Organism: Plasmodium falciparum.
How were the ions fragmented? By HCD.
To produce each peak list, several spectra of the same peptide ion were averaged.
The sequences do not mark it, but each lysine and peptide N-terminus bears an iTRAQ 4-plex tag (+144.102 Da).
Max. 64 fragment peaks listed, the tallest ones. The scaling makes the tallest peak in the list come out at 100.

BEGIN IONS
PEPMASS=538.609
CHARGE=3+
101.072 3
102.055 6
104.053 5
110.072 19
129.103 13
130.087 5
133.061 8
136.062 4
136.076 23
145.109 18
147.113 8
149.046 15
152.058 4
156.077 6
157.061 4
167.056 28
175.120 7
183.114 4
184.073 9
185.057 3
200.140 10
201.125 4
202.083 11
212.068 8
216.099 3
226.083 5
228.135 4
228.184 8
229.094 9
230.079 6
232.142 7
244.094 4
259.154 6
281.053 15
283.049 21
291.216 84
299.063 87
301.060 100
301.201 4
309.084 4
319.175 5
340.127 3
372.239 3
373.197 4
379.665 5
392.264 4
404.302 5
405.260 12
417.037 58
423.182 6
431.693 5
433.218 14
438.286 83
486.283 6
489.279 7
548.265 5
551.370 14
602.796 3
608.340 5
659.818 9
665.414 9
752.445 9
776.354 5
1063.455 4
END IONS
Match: SSNNNNSSNIFK
Probability correct: 99%
Molecular formula: C61[13C]6H108N20[15N]2O24
Residues whose order the peaks leave open: N4-S7
Marked peaks:
145.109 → whole tag
232.142 → b(1)
291.216 → y(1)
319.175 → b(2)
433.218 → b(3)
438.286 → y(2)
551.370 → y(3)
665.414 → y(4)
752.445 → y(5)
1063.455 → b(9)